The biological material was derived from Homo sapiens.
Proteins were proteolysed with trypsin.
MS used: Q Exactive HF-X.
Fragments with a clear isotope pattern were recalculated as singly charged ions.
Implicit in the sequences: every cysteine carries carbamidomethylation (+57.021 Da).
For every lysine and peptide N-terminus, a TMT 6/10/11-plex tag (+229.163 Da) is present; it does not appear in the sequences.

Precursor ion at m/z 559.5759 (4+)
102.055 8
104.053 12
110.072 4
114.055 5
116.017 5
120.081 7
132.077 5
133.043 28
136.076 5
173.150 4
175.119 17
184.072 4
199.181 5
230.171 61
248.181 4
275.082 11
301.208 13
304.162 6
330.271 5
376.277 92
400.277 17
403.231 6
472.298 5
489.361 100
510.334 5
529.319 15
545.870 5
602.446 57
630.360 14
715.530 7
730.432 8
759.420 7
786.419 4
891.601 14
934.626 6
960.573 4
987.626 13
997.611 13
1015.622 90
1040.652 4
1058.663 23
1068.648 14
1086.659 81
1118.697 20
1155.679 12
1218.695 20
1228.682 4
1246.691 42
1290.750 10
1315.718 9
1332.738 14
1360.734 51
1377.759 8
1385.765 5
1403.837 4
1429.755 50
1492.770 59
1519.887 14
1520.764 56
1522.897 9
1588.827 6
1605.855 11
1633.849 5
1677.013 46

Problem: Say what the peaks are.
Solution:
  376.277 y1
  489.361 y2
  602.446 y3
  715.530 y4
  301.208 b1
  400.277 b2
  529.319 b3
  1015.622 b5
  1086.659 b6
  1246.691 b7
  1360.734 b8
  1520.764 b9
  1633.849 b10
  997.611 b5-H2O
  1068.648 b6-H2O
  1228.682 b7-H2O
  987.626 a5
  1058.663 a6
  1218.695 a7
  1332.738 a8
  1492.770 a9
  1605.855 a10
  275.082 internal CN
  102.055 imm(E)
  133.043 imm(C(cam))
  230.171 tag ion

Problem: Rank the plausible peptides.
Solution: AVEEKACNCLLLK
Match probability: 0.99
Competing matches: none close

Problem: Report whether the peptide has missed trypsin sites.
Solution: 1; cleavage was missed after K5.

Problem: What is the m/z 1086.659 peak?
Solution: m/z 1086.659 is labelled b6, which refers to the first 6 residues (AVEEKA), charge 1+.